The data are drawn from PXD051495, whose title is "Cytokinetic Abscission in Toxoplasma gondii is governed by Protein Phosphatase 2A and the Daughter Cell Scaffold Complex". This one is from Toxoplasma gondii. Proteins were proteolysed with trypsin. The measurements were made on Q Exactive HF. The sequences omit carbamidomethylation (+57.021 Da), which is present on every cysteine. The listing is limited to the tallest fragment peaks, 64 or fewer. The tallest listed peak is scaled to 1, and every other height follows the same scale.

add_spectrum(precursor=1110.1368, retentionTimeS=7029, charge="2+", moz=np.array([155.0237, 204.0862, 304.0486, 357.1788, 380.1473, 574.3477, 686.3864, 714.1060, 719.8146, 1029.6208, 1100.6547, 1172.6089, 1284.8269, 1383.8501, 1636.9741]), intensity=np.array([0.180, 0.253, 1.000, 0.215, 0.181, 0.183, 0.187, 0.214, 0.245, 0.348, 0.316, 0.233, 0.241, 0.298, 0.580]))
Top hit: LQDPEPGVVALALQTLSVQLK (very likely, 90%)
Modifications: none
Cleavages seen: 6 of 20
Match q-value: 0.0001
Protein: Proteasome 26S regulatory subunit (TGME49_313410, S8ERE3)
Protein positions: 59-79
Species: Toxoplasma gondii
Order taken from the database: L1-D3, P4-E5, P6-V8, V9-L11, L13-L16, S17-K21
Assignments: y16 (1636.9741) | y9 (1029.6208) | y10 (1100.6547) | y13 (1383.8501) | b12-H2O (1172.6089) | b3 (357.1788) | y5 (574.3477)